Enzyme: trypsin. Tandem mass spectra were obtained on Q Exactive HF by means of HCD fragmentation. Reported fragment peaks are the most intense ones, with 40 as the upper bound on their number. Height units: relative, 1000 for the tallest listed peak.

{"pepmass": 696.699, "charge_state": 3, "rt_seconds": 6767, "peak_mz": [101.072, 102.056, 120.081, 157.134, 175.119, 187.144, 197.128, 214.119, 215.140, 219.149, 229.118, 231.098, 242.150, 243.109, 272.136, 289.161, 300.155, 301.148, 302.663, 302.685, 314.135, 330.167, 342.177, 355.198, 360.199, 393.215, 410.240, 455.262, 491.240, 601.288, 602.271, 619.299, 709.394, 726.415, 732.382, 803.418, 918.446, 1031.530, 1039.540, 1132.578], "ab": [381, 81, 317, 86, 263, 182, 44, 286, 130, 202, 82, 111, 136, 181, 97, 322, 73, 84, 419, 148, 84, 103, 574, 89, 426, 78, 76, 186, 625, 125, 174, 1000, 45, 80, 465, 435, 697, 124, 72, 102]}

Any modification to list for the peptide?
No modifications to list.

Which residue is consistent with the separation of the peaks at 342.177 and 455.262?
Difference 113.085, in line with leucine or isoleucine (L/I) (residue mass 113.084).

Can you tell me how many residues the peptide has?
Peptide length = 19 residues.

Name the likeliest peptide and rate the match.
VNQIGTLTETLDAIQMANR
Confidence: very high

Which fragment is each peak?
175.12 y1, 289.16 y2, 360.20 y3, 491.24 y4, 619.30 y5, 732.38 y6, 803.42 y7, 918.45 y8, 1031.53 y9, 1132.58 y10, 214.12 b2, 342.18 b3, 455.26 b4, 726.42 b7, 272.14 y2-NH3, 602.27 y5-NH3, 709.39 b7-NH3, 1039.54 b10-H2O, 187.14 int. TL-CO, 197.13 int. TL-H2O, 215.14 int. TL, 229.12 int. LD, 231.10 int. TE, 242.15 int. QI, 243.11 int. NQ, 300.16 int. LDA, 330.17 int. TLD, 101.07 imm(Q), 102.06 imm(E)

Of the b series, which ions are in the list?
b2, b3, b4 and b7.

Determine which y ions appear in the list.
y1, y2, y3, y4, y5, y6, y7, y8, y9 and y10.